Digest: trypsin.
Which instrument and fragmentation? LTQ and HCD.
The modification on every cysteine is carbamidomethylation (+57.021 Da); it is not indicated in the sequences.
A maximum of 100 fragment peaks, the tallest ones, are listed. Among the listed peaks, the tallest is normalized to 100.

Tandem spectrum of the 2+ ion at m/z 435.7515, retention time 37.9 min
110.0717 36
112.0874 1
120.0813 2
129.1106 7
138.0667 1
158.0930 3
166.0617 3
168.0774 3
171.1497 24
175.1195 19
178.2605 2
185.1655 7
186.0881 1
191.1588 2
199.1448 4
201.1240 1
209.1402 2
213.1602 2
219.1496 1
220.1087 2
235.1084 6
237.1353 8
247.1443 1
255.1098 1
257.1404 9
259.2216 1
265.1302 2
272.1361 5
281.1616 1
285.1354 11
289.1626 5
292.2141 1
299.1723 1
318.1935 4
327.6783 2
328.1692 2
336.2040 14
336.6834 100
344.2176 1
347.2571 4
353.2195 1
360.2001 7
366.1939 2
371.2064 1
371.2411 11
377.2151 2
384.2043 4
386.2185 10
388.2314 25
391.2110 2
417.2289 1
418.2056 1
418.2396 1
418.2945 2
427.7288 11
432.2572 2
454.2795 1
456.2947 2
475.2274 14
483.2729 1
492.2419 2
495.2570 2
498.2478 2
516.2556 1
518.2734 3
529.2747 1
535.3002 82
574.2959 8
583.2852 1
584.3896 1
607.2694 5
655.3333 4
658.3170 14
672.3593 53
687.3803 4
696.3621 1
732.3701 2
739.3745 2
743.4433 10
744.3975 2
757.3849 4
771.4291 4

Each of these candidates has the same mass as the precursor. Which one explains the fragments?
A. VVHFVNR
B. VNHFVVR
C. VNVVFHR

Answer: A
b and y ion matches: 11 for A, 4 for B and 3 for C.

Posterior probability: 99%
Labelled peaks:
Imm-H	110.0717
Imm-R-NH3	112.0874
Imm-F	120.0813
y1-NH3	158.0930
a2	171.1497
y1	175.1195
b2	199.1448
internal VH-CO	209.1402
internal FV-CO	219.1496
internal VH	237.1353
internal FV	247.1443
internal HF-CO	257.1404
y2-NH3	272.1361
internal HF	285.1354
y2	289.1626
b3-H2O	318.1935
y5-NH3++	328.1692
b3	336.2040
y5++	336.6834
y3-NH3	371.2064
internal VHF	384.2043
y6++	386.2185
y3	388.2314
b4	483.2729
internal HFVN	498.2478
y4-NH3	518.2734
y4	535.3002
y5-NH3	655.3333
y5	672.3593
y6	771.4291
Apparently also in the isolation window: QGLVDANR [z=2] - b2 186.0881, b3 299.1723, y3 360.2001, y4 475.2274, y5 574.2959, y6 687.3803, y7 744.3975